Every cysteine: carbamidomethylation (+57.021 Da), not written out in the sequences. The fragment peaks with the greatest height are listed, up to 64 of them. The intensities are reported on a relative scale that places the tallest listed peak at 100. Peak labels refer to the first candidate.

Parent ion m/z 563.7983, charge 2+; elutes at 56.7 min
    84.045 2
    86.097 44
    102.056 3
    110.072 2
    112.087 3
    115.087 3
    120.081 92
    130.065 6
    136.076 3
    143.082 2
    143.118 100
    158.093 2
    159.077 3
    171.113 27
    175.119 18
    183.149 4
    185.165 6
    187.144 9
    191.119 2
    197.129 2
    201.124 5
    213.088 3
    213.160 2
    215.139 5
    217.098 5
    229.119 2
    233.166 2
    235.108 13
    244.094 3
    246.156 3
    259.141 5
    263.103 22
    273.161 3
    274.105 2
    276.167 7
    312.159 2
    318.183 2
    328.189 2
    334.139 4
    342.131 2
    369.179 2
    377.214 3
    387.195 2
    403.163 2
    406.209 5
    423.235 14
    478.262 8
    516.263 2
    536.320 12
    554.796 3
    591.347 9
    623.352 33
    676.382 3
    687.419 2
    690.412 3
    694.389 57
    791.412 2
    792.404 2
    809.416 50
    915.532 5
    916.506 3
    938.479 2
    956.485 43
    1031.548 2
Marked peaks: y1 +R 175.12 | y2 +T 276.17 | y3 +F 423.24 | y4 +L 536.32 | y5 +S 623.35 | y6 +A 694.39 | y7 +D 809.42 | y8 +F 956.49 | b2 +GI 171.11 | b3 +F 318.18 | y1-NH3 158.09 | y2-NH3 259.14 | y3-NH3 406.21 | y6-H2O 676.38 | y7-H2O 791.41 | y8-H2O 938.48 | a2 143.12 | precursor-H2O^2 554.80 | internal-AS 159.08 | internal-SL 201.12 | internal-FD-CO 235.11 | internal-FD 263.10 | internal-DAS 274.11 | internal-FDA 334.14 | imm(L/I) 86.10 | imm(R-NH3) 112.09 | imm(F) 120.08
Peptide: GIFDASLFTR [99%]
Chemical formula: C52H79N13O15; Calculated mass: 1125.5819 Da; Intensity explained: 82%; Cleavages seen: 8 of 9; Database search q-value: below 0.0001; Order not fixed by the main ion series: G1-I2

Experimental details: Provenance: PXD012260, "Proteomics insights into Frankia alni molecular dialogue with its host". The biological material was derived from Frankia alni ACN14a. The sample: strain: ACN14a. Proteins were subjected to digestion with trypsin. For these measurements the instrument was Q Exactive.